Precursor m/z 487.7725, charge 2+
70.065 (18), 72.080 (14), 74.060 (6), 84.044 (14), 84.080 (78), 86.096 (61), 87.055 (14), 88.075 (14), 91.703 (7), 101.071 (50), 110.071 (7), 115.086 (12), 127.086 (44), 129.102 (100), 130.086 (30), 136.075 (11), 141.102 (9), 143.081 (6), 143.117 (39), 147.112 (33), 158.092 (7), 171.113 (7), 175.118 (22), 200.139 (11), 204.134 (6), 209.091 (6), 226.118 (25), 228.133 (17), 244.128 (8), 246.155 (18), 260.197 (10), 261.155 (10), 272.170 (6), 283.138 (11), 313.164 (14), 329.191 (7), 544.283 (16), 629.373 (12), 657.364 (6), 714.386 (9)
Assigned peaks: 147.11 [y(1) +K], 261.16 [y(2) +N], 544.28 [b(5)], 657.36 [b(6) +L], 329.19 [b(6)++], 714.39 [b(7) +G], 129.10 [y(1)-H2O], 130.09 [y(1)-NH3], 244.13 [y(2)-NH3], 629.37 [a(6)], 72.08 [imm. V], 84.08 [imm. K-NH3], 86.10 [imm. L/I], 87.06 [imm. N]
Assignment: [Carbamidomethyl]-RGSVSLGNK - 50%
Neutral mass: 973.530 Da

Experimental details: The proteins were cleaved with trypsin. Precursor fragmentation: HCD.